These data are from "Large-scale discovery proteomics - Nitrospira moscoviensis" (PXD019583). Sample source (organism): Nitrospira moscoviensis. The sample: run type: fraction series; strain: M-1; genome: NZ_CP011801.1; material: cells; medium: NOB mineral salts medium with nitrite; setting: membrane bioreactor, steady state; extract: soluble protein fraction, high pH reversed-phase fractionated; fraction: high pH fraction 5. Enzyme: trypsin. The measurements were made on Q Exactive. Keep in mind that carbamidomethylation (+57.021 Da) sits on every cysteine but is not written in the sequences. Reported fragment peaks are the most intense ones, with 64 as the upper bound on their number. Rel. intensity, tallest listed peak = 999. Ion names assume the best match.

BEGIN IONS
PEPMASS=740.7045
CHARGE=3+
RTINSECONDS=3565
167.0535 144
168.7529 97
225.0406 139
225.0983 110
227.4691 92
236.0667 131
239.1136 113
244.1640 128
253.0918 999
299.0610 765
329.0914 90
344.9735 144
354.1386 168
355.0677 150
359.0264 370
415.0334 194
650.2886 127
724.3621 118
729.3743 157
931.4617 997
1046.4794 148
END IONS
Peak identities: y6 at 650.2886 | y9 at 931.4617 | y10 at 1046.4794 | b2 at 253.0918 | b7 at 724.3621 | b14 2+ at 729.3743 | a2 at 225.0983 | internal-TH at 239.1136 | internal-THD at 354.1386
Ranking:
#1 DHGTTLVLVTHDPALAGSMER | strong
Calculated monoisotopic mass: 2219.1005 Da | Precursor error: -4.0 ppm | Matched intensity: 55% | Bonds covered: 6 of 20 | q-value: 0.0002 | From protein: Putative transporter subunit: ATP-binding component of ABC superfamily (ybbA, A0A0K2G6Z6) | Residues: 188-208 | Taxon: Nitrospira moscoviensis | Precursor neutral mass: 2219.092 Da | Order not shown by the fragments: D1-H2, G3-V7, L8-H11, P13-A14, A16-R21